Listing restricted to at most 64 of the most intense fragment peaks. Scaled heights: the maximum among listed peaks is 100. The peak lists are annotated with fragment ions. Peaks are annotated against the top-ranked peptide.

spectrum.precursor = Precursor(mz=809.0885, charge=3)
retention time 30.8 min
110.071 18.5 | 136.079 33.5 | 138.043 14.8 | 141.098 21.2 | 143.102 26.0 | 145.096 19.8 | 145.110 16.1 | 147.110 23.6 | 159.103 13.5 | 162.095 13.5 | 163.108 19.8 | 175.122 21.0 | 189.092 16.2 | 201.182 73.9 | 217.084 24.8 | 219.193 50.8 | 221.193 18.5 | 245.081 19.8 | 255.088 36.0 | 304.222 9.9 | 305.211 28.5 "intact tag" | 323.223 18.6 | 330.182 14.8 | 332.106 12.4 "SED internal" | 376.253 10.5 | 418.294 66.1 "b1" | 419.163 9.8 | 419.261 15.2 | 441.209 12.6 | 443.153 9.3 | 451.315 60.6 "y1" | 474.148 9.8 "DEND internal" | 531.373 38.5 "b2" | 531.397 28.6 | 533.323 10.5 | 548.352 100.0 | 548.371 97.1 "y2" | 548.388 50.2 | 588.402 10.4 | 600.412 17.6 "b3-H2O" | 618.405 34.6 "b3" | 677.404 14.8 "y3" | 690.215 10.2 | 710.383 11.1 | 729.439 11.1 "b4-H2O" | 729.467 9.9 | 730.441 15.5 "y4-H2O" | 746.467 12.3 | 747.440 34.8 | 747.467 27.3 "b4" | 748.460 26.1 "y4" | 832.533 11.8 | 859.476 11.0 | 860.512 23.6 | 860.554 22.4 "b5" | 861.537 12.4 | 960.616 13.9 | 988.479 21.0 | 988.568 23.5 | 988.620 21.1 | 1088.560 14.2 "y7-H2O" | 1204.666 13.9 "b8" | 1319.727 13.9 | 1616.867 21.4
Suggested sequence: [iTRAQ8plex]-LLSELQSEDENDAEPK[iTRAQ8plex], 0.99
Modifications: an iTRAQ 8-plex tag on the N-terminus and an iTRAQ 8-plex tag on K16 | Formula: C89[13C]14H169N25[15N]2O39 | Calculated monoisotopic mass: 2424.2481 Da | Intensity explained: 33% | Cleavages seen: 10 of 15 | Observed mass: 2424.244 Da | Order not shown by the fragments: Q6-E8, D9-D12

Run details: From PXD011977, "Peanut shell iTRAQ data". The sample under study is from Arachis hypogaea. Proteins were digested with trypsin. The spectra were recorded on TripleTOF 5600.